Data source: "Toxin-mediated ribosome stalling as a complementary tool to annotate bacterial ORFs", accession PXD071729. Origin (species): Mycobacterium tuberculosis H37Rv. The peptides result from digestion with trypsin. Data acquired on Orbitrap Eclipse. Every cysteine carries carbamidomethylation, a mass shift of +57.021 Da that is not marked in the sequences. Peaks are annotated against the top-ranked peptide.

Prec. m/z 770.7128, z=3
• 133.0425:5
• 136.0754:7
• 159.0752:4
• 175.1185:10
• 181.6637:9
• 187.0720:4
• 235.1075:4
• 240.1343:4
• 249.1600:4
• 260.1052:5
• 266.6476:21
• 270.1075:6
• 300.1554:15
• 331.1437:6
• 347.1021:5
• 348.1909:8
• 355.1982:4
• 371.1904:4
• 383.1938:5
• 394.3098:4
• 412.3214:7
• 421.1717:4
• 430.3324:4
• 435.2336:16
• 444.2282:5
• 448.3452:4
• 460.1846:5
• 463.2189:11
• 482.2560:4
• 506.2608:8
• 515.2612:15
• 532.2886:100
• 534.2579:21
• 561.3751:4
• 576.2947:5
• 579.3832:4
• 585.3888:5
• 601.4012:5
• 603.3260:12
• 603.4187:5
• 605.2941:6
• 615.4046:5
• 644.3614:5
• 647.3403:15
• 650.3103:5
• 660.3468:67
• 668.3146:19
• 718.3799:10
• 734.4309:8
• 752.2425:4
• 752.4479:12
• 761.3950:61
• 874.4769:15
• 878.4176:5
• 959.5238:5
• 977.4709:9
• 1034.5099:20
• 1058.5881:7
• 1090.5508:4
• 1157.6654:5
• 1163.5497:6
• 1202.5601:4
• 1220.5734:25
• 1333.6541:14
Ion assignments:
  175.1185 y1+ +R
  435.2336 y3+ +PY
  532.2886 y4+ +P
  266.6476 y4++
  603.3260 y5+ +A
  660.3468 y6+ +G
  761.3950 y7+ +T
  874.4769 y8+ +L
  1034.5099 y9+ +C
  1163.5497 y10+ +E
  1220.5734 y11+ +G
  1333.6541 y12+ +L
  187.0720 b2+ +AD
  300.1554 b3+ +I
  463.2189 b4+ +Y
  534.2579 b5+ +A
  647.3403 b6+ +L
  718.3799 b7+ +A
  878.4176 b8+ +C
  977.4709 b9+ +V
  1090.5508 b10+ +L
  515.2612 y4-NH3+
  1202.5601 y11-H2O+
  159.0752 a2+
  506.2608 a5+
  235.1075 int. YA
  260.1052 int. CV
  331.1437 int. ACV
  347.1021 int. GEC
  348.1909 int. IYA
  444.2282 int. LACV
  460.1846 int. LGEC
  133.0425 imm. C(cam)
  136.0754 imm. Y
Ranking:
1. ADIYALACVLGECLTGAPPYR	0.99
Mods: only the fixed ones; Theoretical neutral mass: 2309.1184 Da; Precursor mass error: -0.8 ppm; Explained intensity: 76%; Bond coverage: 18 of 20; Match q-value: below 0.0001; From protein: Serine/threonine-protein kinase PknD (pknD, P9WI79); Protein positions: 195-215; Taxon: Mycobacterium tuberculosis; Precursor neutral mass: 2309.117 Da; Order not fixed by the main ion series: A1-D2, P19-Y20